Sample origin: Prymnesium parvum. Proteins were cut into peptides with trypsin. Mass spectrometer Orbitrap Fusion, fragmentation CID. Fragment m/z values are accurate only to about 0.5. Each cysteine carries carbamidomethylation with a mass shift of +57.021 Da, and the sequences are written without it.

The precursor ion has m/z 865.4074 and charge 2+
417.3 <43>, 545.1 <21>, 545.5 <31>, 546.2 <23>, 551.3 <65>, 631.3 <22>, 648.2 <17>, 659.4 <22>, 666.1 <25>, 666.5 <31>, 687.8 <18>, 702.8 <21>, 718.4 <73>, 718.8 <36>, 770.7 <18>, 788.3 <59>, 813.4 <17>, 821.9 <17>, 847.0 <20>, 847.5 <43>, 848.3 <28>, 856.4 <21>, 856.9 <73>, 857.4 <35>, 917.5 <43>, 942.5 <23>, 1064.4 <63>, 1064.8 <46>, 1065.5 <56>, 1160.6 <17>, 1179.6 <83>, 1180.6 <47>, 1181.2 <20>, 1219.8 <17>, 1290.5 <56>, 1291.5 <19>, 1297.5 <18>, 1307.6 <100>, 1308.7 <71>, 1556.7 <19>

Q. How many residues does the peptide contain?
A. Its length is 14 residues.

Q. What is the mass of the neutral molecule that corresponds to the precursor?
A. It is 1728.800 Da, since (m/z − 1.00728) × 2 gives that value.

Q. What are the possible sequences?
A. FFKQDFEENGALER 0.99

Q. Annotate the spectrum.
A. 417.3 is y3+, 545.5 is y5+, 551.3 is b4+, 659.4 is y6+, 666.5 is b5+, 718.4 is y12++, 788.3 is y7+, 813.4 is b6+, 856.4 is prec-H2O++, 917.5 is y8+, 942.5 is b7+, 1064.4 is y9+, 1179.6 is y10+, 1180.6 is y10+ 13C, 1307.6 is y11+, 1308.7 is y11+ 13C

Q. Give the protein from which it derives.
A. Vacuolar proton pump subunit B (AB1Y20_020079, A0AB34JWJ6), residues 220 to 233.

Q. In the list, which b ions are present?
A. b4, b5, b6 and b7.